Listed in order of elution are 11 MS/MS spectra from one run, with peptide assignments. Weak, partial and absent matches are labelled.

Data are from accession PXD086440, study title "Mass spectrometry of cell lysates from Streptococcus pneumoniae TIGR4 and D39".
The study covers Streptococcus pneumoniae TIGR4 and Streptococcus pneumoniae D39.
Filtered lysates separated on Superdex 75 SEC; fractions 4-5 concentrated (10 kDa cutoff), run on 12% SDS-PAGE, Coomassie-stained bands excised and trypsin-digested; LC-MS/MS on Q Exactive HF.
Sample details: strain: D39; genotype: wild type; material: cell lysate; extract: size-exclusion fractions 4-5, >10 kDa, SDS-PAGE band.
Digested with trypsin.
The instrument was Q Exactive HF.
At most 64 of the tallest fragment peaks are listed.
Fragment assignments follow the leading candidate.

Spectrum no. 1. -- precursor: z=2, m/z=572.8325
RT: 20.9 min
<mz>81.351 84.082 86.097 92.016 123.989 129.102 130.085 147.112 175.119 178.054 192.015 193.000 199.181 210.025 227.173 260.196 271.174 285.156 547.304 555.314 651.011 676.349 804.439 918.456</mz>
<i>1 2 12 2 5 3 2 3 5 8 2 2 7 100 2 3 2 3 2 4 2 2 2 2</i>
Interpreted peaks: y1+ (147.112) | y2+ (260.196) | y5+ (547.304) | y6+ (676.349) | y7+ (804.439) | b2+ (227.173) | y1-H2O+ (129.102) | y1-NH3+ (130.085) | a2+ (199.181) | Imm-K-NH3 (84.082) | Imm-L/I (86.097)
Proposed peptide: LINKETGEIK
Reliability: 0.99
Precursor error: +0.4 ppm
Intensity explained: 21%
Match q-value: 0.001
Stretches of unproven order: T6-E8

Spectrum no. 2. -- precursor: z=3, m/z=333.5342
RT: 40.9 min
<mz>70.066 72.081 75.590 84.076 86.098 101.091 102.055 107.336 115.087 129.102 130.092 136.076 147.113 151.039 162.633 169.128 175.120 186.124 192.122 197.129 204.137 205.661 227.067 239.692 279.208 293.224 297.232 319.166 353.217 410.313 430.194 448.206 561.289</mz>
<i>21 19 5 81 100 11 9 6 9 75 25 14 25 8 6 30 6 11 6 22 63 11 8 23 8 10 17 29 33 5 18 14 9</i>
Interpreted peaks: y1+ (147.113) | y2+ (204.137) | y3+ (319.166) | y4+ (448.206) | y5+ (561.289) | y1-H2O+ (129.102) | y2-H2O+ (186.124) | y4-H2O+ (430.194) | internal PV (197.129) | Imm-P (70.066) | Imm-V (72.081) | Imm-L/I (86.098) | Imm-E (102.055)
Proposed peptide: IKPVLEDGK
Reliability: 0.99
Precursor error: -0.0 ppm
Intensity explained: 56%
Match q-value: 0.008
Stretches of unproven order: I1-V4

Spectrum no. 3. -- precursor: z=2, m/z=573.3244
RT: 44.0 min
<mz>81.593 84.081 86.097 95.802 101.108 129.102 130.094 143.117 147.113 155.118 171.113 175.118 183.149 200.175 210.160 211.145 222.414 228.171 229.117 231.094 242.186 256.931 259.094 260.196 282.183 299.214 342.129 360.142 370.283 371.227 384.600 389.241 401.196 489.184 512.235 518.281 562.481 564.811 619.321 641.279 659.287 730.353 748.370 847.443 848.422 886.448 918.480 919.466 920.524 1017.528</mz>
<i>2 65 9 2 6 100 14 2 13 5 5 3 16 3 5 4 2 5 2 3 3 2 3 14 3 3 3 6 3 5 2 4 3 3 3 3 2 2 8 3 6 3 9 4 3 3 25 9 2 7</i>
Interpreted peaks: y1+ (147.113) | y2+ (260.196) | y3+ (389.241) | y4+ (518.281) | y5+ (619.321) | y6+ (748.370) | y7+ (847.443) | y8+ (918.480) | y9+ (1017.528) | b2+ (228.171) | b3+ (299.214) | b8+ (886.448) | y1-H2O+ (129.102) | y2-H2O+ (242.186) | y3-H2O+ (371.227) | y6-H2O+ (730.353) | b2-H2O+ (210.160) | b2-NH3+ (211.145) | b3-NH3+ (282.183) | a1+ (101.108) | a2+ (200.175) | precursor-NH3++ (564.811) | internal ETE-H2O (342.129) | internal ETE (360.142) | internal ETEE (489.184) | Imm-K-NH3 (84.081) | Imm-L/I (86.097)
Proposed peptide: KVAVETEELK
Reliability: 0.99
Precursor error: +0.3 ppm
Intensity explained: 77%
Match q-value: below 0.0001
Stretches of unproven order: none

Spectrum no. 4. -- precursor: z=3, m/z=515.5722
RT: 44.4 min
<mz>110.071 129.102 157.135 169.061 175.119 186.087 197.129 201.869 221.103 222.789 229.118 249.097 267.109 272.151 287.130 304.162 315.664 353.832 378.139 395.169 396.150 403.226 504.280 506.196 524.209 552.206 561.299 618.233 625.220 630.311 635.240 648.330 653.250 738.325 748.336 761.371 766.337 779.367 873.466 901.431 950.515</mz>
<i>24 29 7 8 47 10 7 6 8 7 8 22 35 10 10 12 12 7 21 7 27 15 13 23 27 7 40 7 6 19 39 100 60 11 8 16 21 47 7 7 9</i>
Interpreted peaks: y1+ (175.119) | y2+ (304.162) | y3+ (403.226) | y4+ (504.280) | y5+ (561.299) | y6+ (648.330) | y7+ (779.367) | b2+ (267.109) | b3+ (396.150) | b4+ (524.209) | b5+ (653.250) | b6+ (766.337) | y2-NH3+ (287.130) | y5-H2O++ (272.151) | y6-H2O+ (630.311) | y6-H2O++ (315.664) | y7-H2O+ (761.371) | b2-H2O+ (249.097) | b3-H2O+ (378.139) | b4-H2O+ (506.196) | b5-H2O+ (635.240) | b6-H2O+ (748.336) | internal VE (229.118) | internal HEQ (395.169) | Imm-H (110.071)
Proposed peptide: EHEQEIMSGTVER
Reliability: 0.99
Precursor error: +0.7 ppm
Intensity explained: 82%
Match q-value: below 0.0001
Stretches of unproven order: E1-H2

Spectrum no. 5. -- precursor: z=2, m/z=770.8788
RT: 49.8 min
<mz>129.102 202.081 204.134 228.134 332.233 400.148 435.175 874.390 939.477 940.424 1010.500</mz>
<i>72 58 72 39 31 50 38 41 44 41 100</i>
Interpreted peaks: y2+ (204.134) | y3+ (332.233) | y8+ (939.477) | y9+ (1010.500) | y1-H2O+ (129.102) | b4-H2O+ (400.148) | internal SN (202.081) | internal NI (228.134)
Proposed peptide: ESSNIASYEDLKGK
Reliability: 0.90
Precursor error: +0.9 ppm
Intensity explained: 80%
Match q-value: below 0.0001
Stretches of unproven order: E1-I5, S7-L11, G13-K14

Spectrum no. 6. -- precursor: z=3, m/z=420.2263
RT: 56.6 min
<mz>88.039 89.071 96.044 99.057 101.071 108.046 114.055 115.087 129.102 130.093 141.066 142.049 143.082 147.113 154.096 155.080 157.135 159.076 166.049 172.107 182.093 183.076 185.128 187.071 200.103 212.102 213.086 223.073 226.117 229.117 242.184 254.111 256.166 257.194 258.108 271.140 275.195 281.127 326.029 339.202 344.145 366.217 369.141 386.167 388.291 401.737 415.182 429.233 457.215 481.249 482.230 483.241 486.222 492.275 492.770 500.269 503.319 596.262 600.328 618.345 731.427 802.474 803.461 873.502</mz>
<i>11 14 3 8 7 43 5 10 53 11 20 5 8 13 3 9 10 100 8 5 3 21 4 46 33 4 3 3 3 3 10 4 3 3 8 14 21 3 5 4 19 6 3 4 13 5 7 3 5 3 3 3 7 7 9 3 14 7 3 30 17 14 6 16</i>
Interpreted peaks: y1+ (147.113) | y3+ (388.291) | y4+ (503.319) | y5+ (618.345) | y6+ (731.427) | y6++ (366.217) | y7+ (802.474) | y7++ (401.737) | y8+ (873.502) | b2+ (187.071) | b3+ (258.108) | b4+ (386.167) | y1-H2O+ (129.102) | y2-H2O+ (257.194) | y5-H2O+ (600.328) | y9-H2O++ (492.275) | y9-NH3++ (492.770) | b4-NH3+ (369.141) | a1+ (88.039) | a2+ (159.076) | internal AA-CO (115.087) | internal AA (143.082) | internal AL-CO (157.135) | internal AQ-CO (172.107) | internal AL (185.128) | internal AQ (200.103) | internal LD (229.117) | internal LK (242.184) | internal AAL (256.166) | internal AAQ (271.140) | internal LDD (344.145) | internal ALDD (415.182) | Imm-Q (101.071)
Proposed peptide: DAAQAALDDLKK
Reliability: 0.99
Precursor error: +0.5 ppm
Intensity explained: 68%
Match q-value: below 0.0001
Stretches of unproven order: D1-A2, L10-K11

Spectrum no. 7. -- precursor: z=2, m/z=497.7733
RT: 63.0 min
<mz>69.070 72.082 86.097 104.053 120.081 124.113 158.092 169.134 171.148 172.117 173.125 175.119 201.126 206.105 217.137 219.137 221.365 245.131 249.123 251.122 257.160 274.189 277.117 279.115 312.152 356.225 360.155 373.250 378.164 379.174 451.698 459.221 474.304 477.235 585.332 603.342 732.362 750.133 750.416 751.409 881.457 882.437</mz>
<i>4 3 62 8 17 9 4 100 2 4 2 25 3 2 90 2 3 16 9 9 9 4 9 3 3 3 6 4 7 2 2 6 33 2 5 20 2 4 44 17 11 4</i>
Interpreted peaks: y1+ (175.119) | y2+ (274.189) | y3+ (373.250) | y4+ (474.304) | y5+ (603.342) | y6+ (750.416) | y7+ (881.457) | b2+ (245.131) | y1-NH3+ (158.092) | y2-NH3+ (257.160) | y3-NH3+ (356.225) | y5-H2O+ (585.332) | a2+ (217.137) | internal FE-CO (249.123) | internal MF-CO (251.122) | internal FE (277.117) | internal MF (279.115) | internal FET-H2O (360.155) | internal FET (378.164) | internal FETV (477.235) | Imm-V (72.082) | Imm-L/I (86.097) | Imm-M (104.053) | Imm-F (120.081)
Proposed peptide: IMFETVVR
Reliability: 0.99
Precursor error: +0.3 ppm
Intensity explained: 70%
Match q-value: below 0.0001
Stretches of unproven order: none

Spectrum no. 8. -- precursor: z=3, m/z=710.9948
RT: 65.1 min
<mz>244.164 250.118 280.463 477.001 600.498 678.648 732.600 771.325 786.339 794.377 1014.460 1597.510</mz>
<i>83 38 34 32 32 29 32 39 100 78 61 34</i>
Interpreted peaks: y2+ (244.164) | y7+ (794.377) | y9+ (1014.460) | b7+ (786.339)
Proposed peptide: IGSHYNNPSFGYGGYC(cam)LPK
Reliability: 0.60

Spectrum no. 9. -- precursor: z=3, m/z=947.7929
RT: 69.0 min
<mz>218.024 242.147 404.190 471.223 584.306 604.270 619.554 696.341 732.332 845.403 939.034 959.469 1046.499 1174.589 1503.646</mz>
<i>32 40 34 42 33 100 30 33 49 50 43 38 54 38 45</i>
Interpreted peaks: y3+ (404.190) | y5+ (604.270) | y6+ (732.332) | y7+ (845.403) | y8+ (959.469) | y9+ (1046.499) | b4+ (471.223) | b5+ (584.306)
Proposed peptide: QVDQIQEQVSAIQAEQSNLQAENDR
Reliability: 0.90
Precursor error: +1.1 ppm
Intensity explained: 60%
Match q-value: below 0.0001
Stretches of unproven order: Q1-Q4, Q6-Q16, A21-E22, N23-R25

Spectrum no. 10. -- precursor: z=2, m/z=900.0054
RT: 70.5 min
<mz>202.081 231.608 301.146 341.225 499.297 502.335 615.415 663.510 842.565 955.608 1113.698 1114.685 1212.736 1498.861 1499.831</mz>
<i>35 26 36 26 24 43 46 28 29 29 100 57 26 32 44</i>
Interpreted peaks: y4+ (502.335) | y5+ (615.415) | y10+ (1113.698) | y14+ (1498.861) | b2+ (202.081) | b3+ (301.146)
Proposed peptide: NSVGDNVSAINLLNIKK
Reliability: 0.90
Precursor error: +0.8 ppm
Intensity explained: 50%
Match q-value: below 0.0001
Stretches of unproven order: N1-S2, G4-V7, S8-L12, N14-K17

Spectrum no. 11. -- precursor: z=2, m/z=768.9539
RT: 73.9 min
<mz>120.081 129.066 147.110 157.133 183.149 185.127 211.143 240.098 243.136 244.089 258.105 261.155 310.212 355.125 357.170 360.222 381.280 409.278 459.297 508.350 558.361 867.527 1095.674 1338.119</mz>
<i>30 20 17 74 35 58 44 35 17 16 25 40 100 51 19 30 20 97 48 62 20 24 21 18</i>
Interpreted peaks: y2+ (261.155) | y3+ (360.222) | y4+ (459.297) | y5+ (558.361) | y10+ (1095.674) | b2+ (185.127) | a2+ (157.133) | internal LVP (310.212) | internal VPIV (409.278) | internal PIVVV (508.350)
Proposed peptide: ALEQDLVPIVVVNK
Reliability: 0.90
Precursor error: +0.6 ppm
Intensity explained: 60%
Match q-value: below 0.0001
Stretches of unproven order: A1-L2, E3-Q4, D5-I9, N13-K14